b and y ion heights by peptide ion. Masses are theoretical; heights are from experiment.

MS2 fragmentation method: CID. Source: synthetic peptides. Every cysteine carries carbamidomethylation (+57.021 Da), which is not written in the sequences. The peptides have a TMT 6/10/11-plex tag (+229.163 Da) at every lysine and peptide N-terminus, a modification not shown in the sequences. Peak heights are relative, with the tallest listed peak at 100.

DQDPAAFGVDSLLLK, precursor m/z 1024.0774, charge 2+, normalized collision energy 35
345.197 7% <b1>
376.276 8% <y1>
473.256 8% <b2>
489.360 8% <y2>
588.283 100% <b3>
602.444 7% <y3>
715.528 2% <y4>
756.373 7% <b5>
802.560 32% <y5>
827.410 11% <b6>
917.587 7% <y6>
974.478 12% <b7>
1016.655 1% <y7>
1031.500 2% <b8>
1073.677 15% <y8>
1130.568 6% <b9>
1220.745 11% <y9>
1245.595 25% <b10>
1291.782 7% <y10>
1332.627 1% <b11>
1362.819 2% <y11>
1445.711 5% <b12>
1459.872 96% <y12>
1558.795 7% <b13>
1574.899 4% <y13>
1671.879 7% <b14>
1702.958 3% <y14>

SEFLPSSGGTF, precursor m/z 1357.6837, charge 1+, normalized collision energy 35
446.245 19% <b2>
593.313 54% <b3>
652.294 16% <y7>
706.397 100% <b4>
765.378 5% <y8>
803.450 4% <b5>
890.482 11% <b6>
977.514 12% <b7>
1034.536 9% <b8>
1091.557 14% <b9>
1192.605 25% <b10>

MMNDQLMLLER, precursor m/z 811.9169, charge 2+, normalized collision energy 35
361.211 21% <b1>
417.246 3% <y3>
492.251 12% <b2>
530.330 6% <y4>
606.294 12% <b3>
661.370 9% <y5>
721.321 100% <b4>
774.454 18% <y6>
849.380 29% <b5>
902.513 88% <y7>
962.464 32% <b6>
1017.540 12% <y8>
1093.504 29% <b7>
1131.583 15% <y9>
1206.588 21% <b8>
1262.623 26% <y10>
1319.672 12% <b9>
1448.715 21% <b10>

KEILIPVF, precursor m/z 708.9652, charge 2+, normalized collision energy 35
362.207 15% <y3>
471.823 48% <b4++>
475.292 2% <y4>
528.365 100% <b5++>
576.891 17% <b6++>
587.428 1% <b1>
626.426 45% <b7++>
716.471 1% <b2>
829.555 3% <b3>
942.639 12% <b4>
1055.723 62% <b5>

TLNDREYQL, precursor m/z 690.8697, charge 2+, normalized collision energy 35
331.218 8% <b1>
415.240 14% <b5++>
444.302 8% <b2>
479.761 20% <b6++>
552.266 4% <y4>
558.345 10% <b3>
561.293 18% <b7++>
625.322 100% <b8++>
673.372 90% <b4>
708.367 90% <y5>
823.394 6% <y6>
829.473 4% <b5>
937.437 12% <y7>
1050.521 20% <y8>
1121.579 6% <b7>

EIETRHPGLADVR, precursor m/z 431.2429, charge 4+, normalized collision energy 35
175.119 1% <y1>
274.187 38% <y2>
364.208 18% <y7++>
364.871 9% <b7+++>
374.544 14% <y10+++>
383.879 10% <b8+++>
389.214 2% <y3>
421.573 7% <b9+++>
445.252 2% <b10+++>
455.253 3% <y12+++>
460.251 4% <y4>
483.595 100% <b11+++>
498.277 29% <b6++>
561.312 1% <y10++>
573.336 3% <y5>
575.314 7% <b8++>
601.339 8% <b3>
630.357 2% <y6>
631.856 2% <b9++>

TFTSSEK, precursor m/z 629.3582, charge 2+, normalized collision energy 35
331.218 52% <b1>
376.276 87% <y1>
478.286 48% <b2>
505.318 26% <y2>
579.334 43% <b3>
592.350 48% <y3>
666.366 17% <b4>
679.382 70% <y4>
753.398 17% <b5>
780.430 87% <y5>
882.441 61% <b6>
927.498 100% <y6>

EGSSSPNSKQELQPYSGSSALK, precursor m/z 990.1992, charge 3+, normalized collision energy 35
359.213 3% <b1>
376.276 7% <y1>
416.234 2% <b2>
489.360 4% <y2>
560.397 4% <y3>
569.819 3% <y9++>
590.298 2% <b4>
647.429 4% <y4>
666.862 4% <b9++>
677.330 4% <b5>
730.891 6% <b10++>
734.461 4% <y5>
774.383 1% <b6>
791.482 9% <y6>
795.412 20% <b11++>
818.941 1% <y13++>
851.954 17% <b12++>
878.514 8% <y7>
888.426 3% <b7>
915.984 100% <b13++>
964.510 6% <b14++>
975.458 10% <b8>
1041.086 2% <y15++>
1041.578 7% <y8>
1046.042 8% <b15++>
1089.558 5% <b16++>
1118.068 7% <b17++>
1138.631 46% <y9>
1146.634 6% <y17++>
1161.584 3% <b18++>
1190.150 5% <y18++>
1205.100 5% <b19++>
1233.666 4% <y19++>
1240.619 3% <b20++>
1266.689 5% <y10>
1277.182 1% <y20++>
1297.161 10% <b21++>
1305.692 8% <y21++>
1332.716 2% <b9>
1379.773 8% <y11>
1508.816 3% <y12>
1589.817 2% <b11>
1636.874 2% <y13>
1702.901 2% <b12>
1830.960 4% <b13>

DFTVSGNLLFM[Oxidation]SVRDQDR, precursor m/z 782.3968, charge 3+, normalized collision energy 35
418.204 29% <y3>
692.382 14% <b4>
755.378 71% <y12++>
836.435 43% <b6>
950.478 14% <b7>
964.493 71% <b15++>
1000.997 14% <y17++>
1063.562 43% <b8>
1086.036 100% <b17++>

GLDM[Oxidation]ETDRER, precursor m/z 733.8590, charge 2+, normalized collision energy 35
287.192 2% <b1>
304.162 10% <y2>
400.276 6% <b2>
460.263 50% <y3>
476.711 3% <y7++>
515.303 100% <b3>
575.290 6% <y4>
582.282 1% <b8++>
590.767 3% <y9++>
646.803 25% <b9++>
662.338 5% <b4>
676.337 15% <y5>
791.381 9% <b5>
952.415 49% <y7>
1007.455 65% <b7>
1163.556 2% <b8>
1292.599 27% <b9>

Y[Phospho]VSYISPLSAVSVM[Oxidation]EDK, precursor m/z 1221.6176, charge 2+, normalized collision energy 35
376.276 25% <y1>
473.200 14% <b1>
491.303 9% <y2>
572.268 12% <b2>
620.345 7% <y3>
659.300 6% <b3>
662.355 2% <y10++>
767.381 19% <y4>
822.364 25% <b4>
866.449 6% <y5>
892.471 1% <y14++>
935.448 100% <b5>
953.481 45% <y6>
985.521 1% <y16++>
1022.480 14% <b6>
1052.550 19% <y7>
1119.532 6% <b7>
1123.587 26% <y8>
1210.619 8% <y9>
1232.617 17% <b8>
1319.649 1% <b9>
1323.703 4% <y10>
1390.686 4% <b10>
1420.755 55% <y11>
1489.754 58% <b11>
1507.787 62% <y12>
1576.786 1% <b12>
1620.872 13% <y13>
1675.855 3% <b13>
1783.935 7% <y14>
1822.890 3% <b14>
1870.967 9% <y15>
1951.932 5% <b15>
1970.035 7% <y16>

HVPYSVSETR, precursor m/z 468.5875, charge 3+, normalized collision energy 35
175.119 8% <y1>
233.652 31% <b2++>
246.624 2% <y4++>
276.167 43% <y2>
282.179 25% <b3++>
296.158 6% <y5++>
339.674 8% <y6++>
363.710 62% <b4++>
367.229 99% <b1>
405.209 17% <y3>
407.226 38% <b5++>
421.206 2% <y7++>
456.761 19% <b6++>
466.298 2% <b2>
492.241 100% <y4>
500.277 8% <b7++>
519.267 13% <y9++>
563.350 1% <b3>
564.798 14% <b8++>
591.310 39% <y5>
615.322 12% <b9++>
678.342 93% <y6>
726.414 9% <b4>
813.446 6% <b5>
841.405 16% <y7>
938.458 7% <y8>

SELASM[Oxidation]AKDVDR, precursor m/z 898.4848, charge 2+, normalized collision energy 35
389.214 37% <y3>
446.245 21% <b2>
504.241 5% <y4>
559.329 11% <b3>
630.366 21% <b4>
704.381 5% <b9++>
717.398 11% <b5>
753.916 5% <b10++>
811.429 63% <b11++>
861.499 16% <y5>
864.433 5% <b6>
932.536 11% <y6>
935.471 5% <b7>
1166.604 16% <y8>
1237.641 11% <y9>
1350.725 11% <y10>
1407.755 63% <b9>
1621.851 100% <b11>